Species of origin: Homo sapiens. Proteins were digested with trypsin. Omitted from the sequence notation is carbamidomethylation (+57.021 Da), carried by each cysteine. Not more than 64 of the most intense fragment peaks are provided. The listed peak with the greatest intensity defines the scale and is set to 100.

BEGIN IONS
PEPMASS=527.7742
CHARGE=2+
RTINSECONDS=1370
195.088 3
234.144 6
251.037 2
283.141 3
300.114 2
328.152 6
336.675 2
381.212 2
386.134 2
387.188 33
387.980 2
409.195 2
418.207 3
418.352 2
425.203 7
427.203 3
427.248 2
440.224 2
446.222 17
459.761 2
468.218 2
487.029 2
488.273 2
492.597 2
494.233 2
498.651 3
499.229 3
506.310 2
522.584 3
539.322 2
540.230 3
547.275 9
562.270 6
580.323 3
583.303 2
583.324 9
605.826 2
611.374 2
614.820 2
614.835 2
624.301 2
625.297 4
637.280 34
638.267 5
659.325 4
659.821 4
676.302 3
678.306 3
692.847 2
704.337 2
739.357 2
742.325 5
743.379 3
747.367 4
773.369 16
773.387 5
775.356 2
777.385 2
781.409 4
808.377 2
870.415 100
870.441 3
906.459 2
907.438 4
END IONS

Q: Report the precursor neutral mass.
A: Neutral mass = 2 × (m/z − 1.00728) = 1053.534 Da.

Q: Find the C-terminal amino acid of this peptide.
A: Lysine, i.e. K.

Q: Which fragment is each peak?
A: 234.14 -> y2+; 446.22 -> y4+; 547.28 -> y5+; 676.30 -> y6+; 773.37 -> y7+; 387.19 -> y7++; 870.42 -> y8+; 427.20 -> y8-NH3++; 425.20 -> int(PPET); 540.23 -> int(PETPD); 637.28 -> int(PPETPD)

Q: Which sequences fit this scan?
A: IAPPETPDSK - 0.99

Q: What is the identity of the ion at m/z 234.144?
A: m/z 234.144 represents y2+, namely the last 2 residues (SK), charge 1+.

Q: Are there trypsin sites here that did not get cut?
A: No, none.